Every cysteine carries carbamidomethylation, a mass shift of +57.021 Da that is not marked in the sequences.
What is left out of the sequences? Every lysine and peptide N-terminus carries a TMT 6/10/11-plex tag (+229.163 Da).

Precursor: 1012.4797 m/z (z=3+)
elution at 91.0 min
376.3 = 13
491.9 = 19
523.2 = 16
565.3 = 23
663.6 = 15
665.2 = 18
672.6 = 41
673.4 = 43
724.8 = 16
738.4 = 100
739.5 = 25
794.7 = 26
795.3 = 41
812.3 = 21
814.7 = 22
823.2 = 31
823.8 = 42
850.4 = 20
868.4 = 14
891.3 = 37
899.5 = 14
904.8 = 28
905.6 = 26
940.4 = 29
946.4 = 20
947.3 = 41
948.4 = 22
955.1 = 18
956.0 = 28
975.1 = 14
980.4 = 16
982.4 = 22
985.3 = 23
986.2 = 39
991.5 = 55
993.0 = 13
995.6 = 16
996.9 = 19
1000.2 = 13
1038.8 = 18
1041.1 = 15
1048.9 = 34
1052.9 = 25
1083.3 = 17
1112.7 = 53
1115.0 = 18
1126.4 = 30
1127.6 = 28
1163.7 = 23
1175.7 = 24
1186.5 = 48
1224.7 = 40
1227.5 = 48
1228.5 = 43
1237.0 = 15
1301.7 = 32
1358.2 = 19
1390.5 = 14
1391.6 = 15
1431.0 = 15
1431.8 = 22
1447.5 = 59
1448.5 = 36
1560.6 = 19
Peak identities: y5 665.2, y6 812.3, y7 940.4, y9 1126.4, y10 1227.5, y11 1390.5, y12 1447.5, y12^2 724.8, y13 1560.6, b5 868.4, b6 982.4, b6^2 491.9, b7^2 565.3, b9^2 672.6, b10^2 738.4, b11^2 794.7, b12^2 823.8, b13^2 904.8, b16^2 1048.9, b17^2 1112.7, b18^2 1186.5, b19^2 1237.0, b22^2 1431.0, b5-18 850.4, b14-18^2 946.4, y10 13C 1228.5, y11 13C 1391.6, y12 13C 1448.5
Best candidate: LDWSHNFTNMLGYTDAQFTELM[Oxidation]R [almost certain, 99%]
Mods: oxidation on M22; Molecular formula: C132[13C]4H200N33[15N]O41S2; Monoisotopic mass: 3034.4156 Da; Bond coverage: 14 of 22; Order not fixed by the main ion series: L1-H5, T8-N9, D15-A16, E20-M22

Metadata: Species sampled: Sus scrofa domesticus. The sample: material: lung tissue; tmt mix: control and hydrogen sulfide inhalation lung samples; fraction: fraction 4. Cleaved with trypsin. The spectra come from Orbitrap Fusion Lumos, and fragmentation was by CID. Fragment masses are of low resolution, good to about 0.5 m/z.